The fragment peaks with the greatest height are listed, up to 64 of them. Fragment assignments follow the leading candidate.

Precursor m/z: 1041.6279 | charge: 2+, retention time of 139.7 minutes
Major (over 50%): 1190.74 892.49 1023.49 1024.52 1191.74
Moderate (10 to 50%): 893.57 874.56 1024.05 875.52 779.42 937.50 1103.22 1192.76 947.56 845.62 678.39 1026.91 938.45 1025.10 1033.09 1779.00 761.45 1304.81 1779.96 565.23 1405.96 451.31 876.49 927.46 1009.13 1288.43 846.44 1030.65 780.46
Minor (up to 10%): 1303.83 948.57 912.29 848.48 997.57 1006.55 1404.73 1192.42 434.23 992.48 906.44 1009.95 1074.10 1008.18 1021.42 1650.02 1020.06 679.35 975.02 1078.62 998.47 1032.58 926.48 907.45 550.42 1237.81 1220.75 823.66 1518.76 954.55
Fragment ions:
b1: 434.23
y1: 451.31
y2: 550.42
b2: 565.23
b3: 678.39
b3 isotope: 679.35
b4-18: 761.45
b4: 779.42
b4 isotope: 780.46
y5: 845.62
y5 isotope: 846.44
b5-18: 874.56
b5-18 isotope: 875.52
b5: 892.49
b5 isotope: 893.57
parent-18^2: 1032.58
y8: 1190.74
y8 isotope: 1191.74
b8-17: 1220.75
b8: 1237.81
y9: 1303.83
y10: 1404.73
Match: (itraq8)-EMLTLPTFPVVVK(itraq8), very strong, 99%
PTMs: an iTRAQ 8-plex tag on the N-terminus and an iTRAQ 8-plex tag on K13
Chemical formula: C84[13C]14H164N20[15N]2O24S
Precursor error: -0.4 ppm
Neutral mass: 2081.241 Da
Order not fixed by the main ion series: P6-F8, P9-V11

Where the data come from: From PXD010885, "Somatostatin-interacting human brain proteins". The sample material stems from Homo sapiens. Sample details: material: brain frontal lobe extract; clinical group: non-dementia postmortem; extract: streptavidin affinity capture eluate with biotinylated somatostatin peptide baits; mixed baits: SST28, SST14, SST14Δ7–10 control. Proteolysis was carried out with trypsin. The measurements used Orbitrap Fusion ETD as the mass spectrometer and CID for fragmentation. Fragment m/z values are accurate only to about 0.5.